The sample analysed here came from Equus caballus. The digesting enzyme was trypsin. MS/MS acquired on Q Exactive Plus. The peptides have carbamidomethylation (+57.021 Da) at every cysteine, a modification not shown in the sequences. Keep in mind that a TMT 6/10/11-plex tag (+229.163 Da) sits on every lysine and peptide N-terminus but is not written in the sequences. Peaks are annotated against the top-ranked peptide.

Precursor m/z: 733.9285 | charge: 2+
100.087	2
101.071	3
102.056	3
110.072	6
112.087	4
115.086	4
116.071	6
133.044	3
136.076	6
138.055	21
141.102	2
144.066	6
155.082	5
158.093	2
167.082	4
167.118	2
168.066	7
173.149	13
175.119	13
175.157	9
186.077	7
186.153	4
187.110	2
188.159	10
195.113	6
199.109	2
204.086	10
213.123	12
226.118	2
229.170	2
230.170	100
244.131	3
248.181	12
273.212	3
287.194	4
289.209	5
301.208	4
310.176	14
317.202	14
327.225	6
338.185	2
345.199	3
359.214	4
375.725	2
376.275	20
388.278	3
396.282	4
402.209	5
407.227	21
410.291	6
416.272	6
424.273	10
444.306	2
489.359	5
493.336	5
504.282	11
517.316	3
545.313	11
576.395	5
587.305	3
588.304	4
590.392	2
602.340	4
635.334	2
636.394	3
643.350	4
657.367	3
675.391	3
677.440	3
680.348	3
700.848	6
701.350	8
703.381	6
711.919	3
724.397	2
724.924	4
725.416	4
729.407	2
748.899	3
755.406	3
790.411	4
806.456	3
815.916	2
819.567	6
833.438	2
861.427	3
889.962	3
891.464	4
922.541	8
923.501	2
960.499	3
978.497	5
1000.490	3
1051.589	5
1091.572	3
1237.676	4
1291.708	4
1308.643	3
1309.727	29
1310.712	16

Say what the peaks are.
376.275 is y(1) +K; 489.359 is y(2) +I; 576.395 is y(3) +S; 677.440 is y(4) +T; 922.541 is y(7) +GTS; 1051.589 is y(8) +E; 317.202 is b(1) +S; 416.272 is b(2) +V; 545.313 is b(3) +E; 602.340 is b(4) +G; 703.381 is b(5) +T; 790.411 is b(6) +S; 891.464 is b(7) +T; 978.497 is b(8) +S; 1091.572 is b(9) +I; 960.499 is b(8)-H2O; 289.209 is a(1); 388.278 is a(2); 517.316 is a(3); 675.391 is a(5); 724.924 is precursor-H2O++; 725.416 is precursor-NH3++; 102.056 is Imm-E; 230.170 is cleaved tag

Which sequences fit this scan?
SVEGTSTSIK (near certain)

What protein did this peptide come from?
Polymeric immunoglobulin receptor (PIGR, A0A9L0T780), residues 130 to 139.